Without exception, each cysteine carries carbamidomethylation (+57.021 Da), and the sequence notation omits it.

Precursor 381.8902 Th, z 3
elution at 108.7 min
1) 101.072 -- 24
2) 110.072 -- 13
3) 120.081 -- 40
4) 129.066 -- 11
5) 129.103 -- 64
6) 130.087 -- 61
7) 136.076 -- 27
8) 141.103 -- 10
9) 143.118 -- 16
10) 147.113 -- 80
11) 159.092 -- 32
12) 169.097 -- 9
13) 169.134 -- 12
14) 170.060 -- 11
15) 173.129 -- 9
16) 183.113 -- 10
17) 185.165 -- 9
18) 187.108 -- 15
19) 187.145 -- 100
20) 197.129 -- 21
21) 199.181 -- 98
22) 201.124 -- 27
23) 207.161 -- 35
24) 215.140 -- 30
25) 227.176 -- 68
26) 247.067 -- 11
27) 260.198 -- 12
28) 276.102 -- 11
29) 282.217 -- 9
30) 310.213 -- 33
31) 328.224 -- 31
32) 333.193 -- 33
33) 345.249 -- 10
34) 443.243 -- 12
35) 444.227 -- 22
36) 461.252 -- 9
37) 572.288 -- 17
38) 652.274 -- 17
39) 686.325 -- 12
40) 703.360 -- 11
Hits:
#1 LITINQQWK (99%)
PTMs: none
Molecular formula: C53H86N14O14
Theoretical neutral mass: 1142.6448 Da
Matched intensity: 70%
Bond coverage: 6 of 8
Source protein: Normal mucosa of esophagus-specific gene 1 protein (NMES1, Q9C002)
Precursor neutral mass: 1142.649 Da
Order taken from the database: N5-Q6
Assigned peaks:
187.145 → int(IT-28)
199.181 → a2
147.113 → y1
227.176 → b2
129.103 → y1-18
130.087 → y1-17
333.193 → y2
310.213 → b3-18
159.092 → W immonium
328.224 → b3
215.140 → int(IT)
101.072 → Q immonium
444.227 → y3-17
197.129 → int(IT-18)
572.288 → y4-17
443.243 → y3-18
686.325 → y5-17
703.360 → y5
461.252 → y3

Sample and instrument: The biological material was derived from Homo sapiens. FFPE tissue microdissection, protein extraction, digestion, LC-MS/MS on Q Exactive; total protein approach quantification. Conditions of this sample: material: colorectal tissue, microdissected cells (FFPE); clinical group: cancer. Proteolysis: trypsin. Fragmentation | HCD.